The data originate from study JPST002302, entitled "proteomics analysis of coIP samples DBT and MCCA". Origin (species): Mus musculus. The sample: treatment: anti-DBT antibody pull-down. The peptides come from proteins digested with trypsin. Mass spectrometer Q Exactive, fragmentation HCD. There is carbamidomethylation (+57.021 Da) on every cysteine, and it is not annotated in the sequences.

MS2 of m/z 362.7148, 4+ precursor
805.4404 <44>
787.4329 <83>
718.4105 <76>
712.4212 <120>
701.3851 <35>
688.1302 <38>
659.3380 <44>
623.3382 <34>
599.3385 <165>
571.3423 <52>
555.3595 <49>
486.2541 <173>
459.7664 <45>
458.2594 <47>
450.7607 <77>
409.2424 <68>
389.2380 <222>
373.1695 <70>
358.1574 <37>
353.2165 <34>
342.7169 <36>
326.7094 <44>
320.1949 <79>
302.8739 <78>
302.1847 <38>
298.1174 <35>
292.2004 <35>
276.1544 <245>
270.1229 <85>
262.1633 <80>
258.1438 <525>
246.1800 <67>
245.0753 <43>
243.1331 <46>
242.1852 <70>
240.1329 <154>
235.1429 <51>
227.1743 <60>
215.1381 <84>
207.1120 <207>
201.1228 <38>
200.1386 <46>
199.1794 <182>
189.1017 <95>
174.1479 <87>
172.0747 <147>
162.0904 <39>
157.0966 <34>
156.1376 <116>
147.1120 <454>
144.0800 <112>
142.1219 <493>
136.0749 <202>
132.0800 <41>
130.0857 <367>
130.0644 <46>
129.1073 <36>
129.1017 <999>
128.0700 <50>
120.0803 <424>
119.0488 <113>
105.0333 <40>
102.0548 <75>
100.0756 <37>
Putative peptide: ILKEDILSFLEK
Conf.: 99%
Formula: C68H114N14O20
Calculated mass: 1446.8334 Da
Precursor error: -2.3 ppm
Protein match: Lipoamide acyltransferase component of branched-chain alpha-keto acid dehydrogenase complex, mitochondrial (Dbt, P53395)
Position in protein: 200-211
Taxon: Mus musculus
Peak annotations: imm E 102.0548 | imm F 120.0803 | y1-18 129.1017 | y1-17 130.0857 | y1 147.1120 | a2 199.1794 | b2 227.1743 | y2-18 258.1438 | y2 276.1544 | int(EDI) 358.1574 | int(KED) 373.1695 | y3 389.2380 | int(LKED) 486.2541 | a5 571.3423 | b5 599.3385 | y5 623.3382 | b6 712.4212 | y6-18 718.4105